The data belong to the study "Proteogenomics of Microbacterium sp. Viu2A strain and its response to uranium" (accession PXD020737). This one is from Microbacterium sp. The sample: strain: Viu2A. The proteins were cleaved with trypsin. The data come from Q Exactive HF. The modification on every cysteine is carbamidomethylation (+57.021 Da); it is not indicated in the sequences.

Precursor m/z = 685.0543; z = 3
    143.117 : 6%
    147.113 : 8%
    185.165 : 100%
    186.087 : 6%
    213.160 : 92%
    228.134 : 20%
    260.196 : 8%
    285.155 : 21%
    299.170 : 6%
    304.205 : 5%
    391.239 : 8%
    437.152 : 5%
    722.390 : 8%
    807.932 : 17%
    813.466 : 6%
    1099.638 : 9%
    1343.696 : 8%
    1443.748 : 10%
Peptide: VIVQGITGGEGTKHTALMLK
Confidence in the match: probable
Mods: none; Theoretical neutral mass: 2052.1401 Da; Mass error: +0.4 ppm; Bond coverage: 7 of 19; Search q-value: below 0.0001; Precursor neutral mass: 2052.141 Da
Interpreted peaks: {"y1": 147.113, "y2": 260.196, "y3": 391.239, "y7": 813.466, "y10": 1099.638, "y14": 1443.748, "y14²⁺": 722.390, "b2": 213.160, "a2": 185.165, "QG internal": 186.087, "VQ internal": 228.134, "VQG internal": 285.155, "QGI internal": 299.170}